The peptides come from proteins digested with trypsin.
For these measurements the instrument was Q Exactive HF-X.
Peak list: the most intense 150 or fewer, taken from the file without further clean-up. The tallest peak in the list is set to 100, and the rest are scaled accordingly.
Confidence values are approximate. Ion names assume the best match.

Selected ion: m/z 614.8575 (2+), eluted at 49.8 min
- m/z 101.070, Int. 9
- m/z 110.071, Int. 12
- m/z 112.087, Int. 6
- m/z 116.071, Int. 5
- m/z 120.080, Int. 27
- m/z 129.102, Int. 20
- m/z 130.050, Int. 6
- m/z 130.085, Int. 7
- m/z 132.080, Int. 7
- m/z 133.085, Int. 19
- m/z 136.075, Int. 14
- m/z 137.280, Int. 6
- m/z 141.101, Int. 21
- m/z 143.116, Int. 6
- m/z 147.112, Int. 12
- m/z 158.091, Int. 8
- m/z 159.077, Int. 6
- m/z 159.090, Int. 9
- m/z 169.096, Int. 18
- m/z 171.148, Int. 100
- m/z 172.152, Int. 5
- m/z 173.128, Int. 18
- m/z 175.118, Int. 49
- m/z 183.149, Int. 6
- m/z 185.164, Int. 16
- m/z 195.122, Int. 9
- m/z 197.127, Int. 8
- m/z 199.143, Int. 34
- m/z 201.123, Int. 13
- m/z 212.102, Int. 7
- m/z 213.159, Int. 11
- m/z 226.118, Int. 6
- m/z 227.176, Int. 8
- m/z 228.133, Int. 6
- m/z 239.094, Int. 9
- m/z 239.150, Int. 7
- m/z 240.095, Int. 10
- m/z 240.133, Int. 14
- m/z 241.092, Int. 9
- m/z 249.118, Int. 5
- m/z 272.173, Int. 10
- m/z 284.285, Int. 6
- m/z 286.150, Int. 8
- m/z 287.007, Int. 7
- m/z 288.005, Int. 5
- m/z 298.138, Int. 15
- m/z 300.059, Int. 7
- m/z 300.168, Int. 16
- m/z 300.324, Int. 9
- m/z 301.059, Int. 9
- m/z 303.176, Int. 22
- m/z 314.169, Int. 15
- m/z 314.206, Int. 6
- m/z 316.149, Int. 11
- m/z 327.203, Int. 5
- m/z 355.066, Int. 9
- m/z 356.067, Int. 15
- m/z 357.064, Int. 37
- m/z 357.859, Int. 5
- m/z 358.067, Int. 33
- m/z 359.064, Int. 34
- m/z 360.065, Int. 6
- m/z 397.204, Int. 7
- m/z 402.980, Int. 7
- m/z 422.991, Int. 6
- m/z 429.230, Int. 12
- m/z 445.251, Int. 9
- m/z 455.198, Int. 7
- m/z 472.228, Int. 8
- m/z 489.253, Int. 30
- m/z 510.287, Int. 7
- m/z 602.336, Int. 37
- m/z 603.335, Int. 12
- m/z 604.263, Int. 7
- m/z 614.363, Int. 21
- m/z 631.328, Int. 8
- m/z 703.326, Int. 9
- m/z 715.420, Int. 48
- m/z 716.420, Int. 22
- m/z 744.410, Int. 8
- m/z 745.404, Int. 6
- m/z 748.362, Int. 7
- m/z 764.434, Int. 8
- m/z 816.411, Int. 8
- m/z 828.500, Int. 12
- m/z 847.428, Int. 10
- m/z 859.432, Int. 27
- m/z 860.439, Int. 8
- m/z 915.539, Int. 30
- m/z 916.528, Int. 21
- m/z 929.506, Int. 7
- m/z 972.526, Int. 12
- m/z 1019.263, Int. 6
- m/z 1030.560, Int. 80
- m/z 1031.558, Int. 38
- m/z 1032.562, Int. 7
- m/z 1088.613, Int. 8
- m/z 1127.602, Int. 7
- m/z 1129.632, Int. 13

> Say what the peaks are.
101.070,immonium Q
112.087,immonium R-NH3
158.091,y1-NH3+
159.090,immonium W
171.148,a2+
172.152,a2+ M+1
175.118,y1+
199.143,b2+
286.150,y2-NH3+
298.138,internal DSL-H2O
303.176,y2+
314.169,b3+
314.206,internal SLL
316.149,internal DSL
429.230,internal DSLL
472.228,y3-NH3+
489.253,y3+
602.336,y4+
603.335,y4+ M+1
715.420,y5+
716.420,y5+ M+1
828.500,y6+
915.539,y7+
1030.560,y8+
1031.558,y8+ M+1
1032.562,y8+ M+2
1129.632,y9+

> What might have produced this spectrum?
VVDSLLIWQR
Match probability: 99%

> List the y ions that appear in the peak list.
y1, y2, y3, y4, y5, y6, y7, y8 and y9.

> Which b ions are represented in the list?
b2 and b3.